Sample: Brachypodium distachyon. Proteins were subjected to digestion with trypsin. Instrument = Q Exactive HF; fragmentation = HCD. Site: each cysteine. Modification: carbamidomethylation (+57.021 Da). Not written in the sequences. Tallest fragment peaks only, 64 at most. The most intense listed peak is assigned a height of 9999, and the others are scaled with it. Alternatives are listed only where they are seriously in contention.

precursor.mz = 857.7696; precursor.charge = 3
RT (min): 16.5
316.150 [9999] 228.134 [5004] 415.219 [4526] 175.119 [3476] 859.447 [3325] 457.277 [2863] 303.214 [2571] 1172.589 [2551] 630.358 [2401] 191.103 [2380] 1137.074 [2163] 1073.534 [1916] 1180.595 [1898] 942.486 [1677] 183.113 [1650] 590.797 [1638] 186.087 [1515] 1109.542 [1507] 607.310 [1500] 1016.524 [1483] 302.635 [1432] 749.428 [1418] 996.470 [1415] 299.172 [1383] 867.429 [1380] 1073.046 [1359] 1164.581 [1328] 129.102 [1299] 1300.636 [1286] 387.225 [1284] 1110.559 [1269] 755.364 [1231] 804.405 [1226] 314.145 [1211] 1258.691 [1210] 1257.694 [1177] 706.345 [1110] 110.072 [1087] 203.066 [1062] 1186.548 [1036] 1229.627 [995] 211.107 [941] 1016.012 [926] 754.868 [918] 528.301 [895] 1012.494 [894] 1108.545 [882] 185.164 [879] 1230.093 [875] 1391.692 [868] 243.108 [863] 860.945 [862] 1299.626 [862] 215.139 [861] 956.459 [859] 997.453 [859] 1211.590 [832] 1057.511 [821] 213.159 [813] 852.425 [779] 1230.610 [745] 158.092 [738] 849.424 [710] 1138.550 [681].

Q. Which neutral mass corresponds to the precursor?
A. 2570.287 Da, i.e. (m/z − 1.00728) × 3.

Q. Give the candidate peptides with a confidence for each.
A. INAGANFYIVGRDPAGMGHPTEKR
Probability: 99%

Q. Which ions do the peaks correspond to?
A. {"y1+": 175.119, "y2+": 303.214, "y5+": 630.358, "y9+": 1012.494, "y11+": 1180.595, "y11++": 590.797, "y14++": 754.868, "y15++": 804.405, "y16++": 860.945, "y17++": 942.486, "y18++": 1016.012, "y19++": 1073.046, "y20++": 1108.545, "y21++": 1137.074, "y22++": 1172.589, "y23++": 1229.627, "b2+": 228.134, "b3+": 299.172, "b13+": 1391.692, "y1-NH3+": 158.092, "y16-NH3++": 852.425, "b2-NH3+": 211.107, "b12-H2O+": 1258.691, "NAG internal": 243.108, "NAGA internal": 314.145, "H immonium": 110.072, "y14++ M+1": 755.364}
Probably co-isolated: SDLVIETHKEEELTA (2+), giving y2+ 191.103, b2+ 203.066, b3+ 316.150, b4+ 415.219, b5+ 528.301, y9+ 1057.511